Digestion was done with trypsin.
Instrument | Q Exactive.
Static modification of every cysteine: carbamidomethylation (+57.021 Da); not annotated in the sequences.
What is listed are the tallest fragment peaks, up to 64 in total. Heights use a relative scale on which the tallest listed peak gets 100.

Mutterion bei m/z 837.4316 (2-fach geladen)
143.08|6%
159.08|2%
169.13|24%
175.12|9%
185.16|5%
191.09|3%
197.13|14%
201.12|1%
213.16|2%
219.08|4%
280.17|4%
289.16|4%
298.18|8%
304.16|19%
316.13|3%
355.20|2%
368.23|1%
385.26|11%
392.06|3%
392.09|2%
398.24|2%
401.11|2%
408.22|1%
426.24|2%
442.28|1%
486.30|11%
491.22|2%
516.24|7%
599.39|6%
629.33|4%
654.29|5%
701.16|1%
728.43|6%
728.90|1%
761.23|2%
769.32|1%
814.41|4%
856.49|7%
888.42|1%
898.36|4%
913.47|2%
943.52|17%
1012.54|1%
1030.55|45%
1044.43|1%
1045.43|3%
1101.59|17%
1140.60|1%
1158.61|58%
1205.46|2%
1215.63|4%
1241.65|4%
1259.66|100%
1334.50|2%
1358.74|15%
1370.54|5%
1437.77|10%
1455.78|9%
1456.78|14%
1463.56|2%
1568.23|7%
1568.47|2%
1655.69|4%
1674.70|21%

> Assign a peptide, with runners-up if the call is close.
{"SMPVTGASSQEITPLR": "high, 99%"}

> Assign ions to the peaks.
ion	m/z
y1	175.12
y3	385.26
y4	486.30
y5	599.39
y6	728.43
y7	856.49
y8	943.52
y9	1030.55
y10	1101.59
y11	1158.61
y12	1259.66
y13	1358.74
y14	1455.78
b2	219.08
b3	316.13
y3-17	368.23
y9-18	1012.54
y11-18	1140.60
y12-18	1241.65
y14-18	1437.77
a2	191.09
int(TG)	159.08
int(PV-28)	169.13
int(PV)	197.13
int(VT)	201.12
int(PVT-18)	280.17
int(PVT)	298.18
int(PVTG)	355.20
int(PVTGA)	426.24
y14 13C	1456.78

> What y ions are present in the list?
y1, y3, y4, y5, y6, y7, y8, y9, y10, y11, y12, y13 and y14.

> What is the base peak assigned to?
What appears at m/z 1259.66 is y12, namely the last 12 residues (TGASSQEITPLR), charge 1+.

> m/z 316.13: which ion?
The signal at m/z 316.13 corresponds to b3, namely the first 3 residues (SMP), charge 1+.